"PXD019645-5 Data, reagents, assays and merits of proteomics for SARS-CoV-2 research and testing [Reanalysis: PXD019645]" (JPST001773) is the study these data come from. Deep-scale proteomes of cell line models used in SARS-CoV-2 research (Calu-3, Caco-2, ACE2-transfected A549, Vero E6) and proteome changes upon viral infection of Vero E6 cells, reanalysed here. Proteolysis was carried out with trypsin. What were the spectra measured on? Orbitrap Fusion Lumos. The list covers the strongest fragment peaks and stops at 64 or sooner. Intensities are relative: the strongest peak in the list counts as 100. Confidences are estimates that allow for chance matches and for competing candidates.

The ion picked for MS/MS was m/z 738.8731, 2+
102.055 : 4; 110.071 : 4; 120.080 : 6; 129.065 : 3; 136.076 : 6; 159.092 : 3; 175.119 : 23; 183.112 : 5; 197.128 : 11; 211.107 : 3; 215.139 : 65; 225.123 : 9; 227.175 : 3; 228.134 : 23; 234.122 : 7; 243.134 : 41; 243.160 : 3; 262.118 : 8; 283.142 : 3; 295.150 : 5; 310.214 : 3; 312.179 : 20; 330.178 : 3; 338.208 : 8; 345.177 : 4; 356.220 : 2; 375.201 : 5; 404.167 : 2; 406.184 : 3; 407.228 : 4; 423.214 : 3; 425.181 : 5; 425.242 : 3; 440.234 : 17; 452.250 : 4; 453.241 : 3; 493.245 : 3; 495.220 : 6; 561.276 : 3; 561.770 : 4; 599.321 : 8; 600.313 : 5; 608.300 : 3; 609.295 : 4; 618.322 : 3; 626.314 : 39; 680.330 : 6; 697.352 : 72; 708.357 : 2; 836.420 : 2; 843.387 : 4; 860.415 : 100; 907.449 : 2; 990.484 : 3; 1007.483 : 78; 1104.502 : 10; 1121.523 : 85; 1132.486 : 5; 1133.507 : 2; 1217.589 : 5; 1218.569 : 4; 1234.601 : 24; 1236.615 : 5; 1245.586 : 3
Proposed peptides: {"ELLNFYAWQHR": 0.99}
Precursor error: +0.4 ppm | Share of listed intensity explained: 87% | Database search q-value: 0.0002
Peak assignments: a1 = 102.055, imm. H = 110.071, imm. F = 120.080, imm. Y = 136.076, imm. W = 159.092, y1 = 175.119, a2 = 215.139, b2-H2O = 225.123, int(LL) = 227.175, int(LN) = 228.134, int(NF-CO) = 234.122, b2 = 243.134, int(NF) = 262.118, y2-NH3 = 295.150, y2 = 312.179, b3-H2O = 338.208, b3 = 356.220, int(LNF) = 375.201, y3-NH3 = 423.214, int(NFY) = 425.181, y3 = 440.234, b4-H2O = 452.250, b5-H2O = 599.321, y4-NH3 = 609.295, y4 = 626.314, y5-NH3 = 680.330, y5 = 697.352, y6-NH3 = 843.387, y6 = 860.415, y7 = 1007.483, y8-NH3 = 1104.502, y8 = 1121.523, y9-NH3 = 1217.589, y9 = 1234.601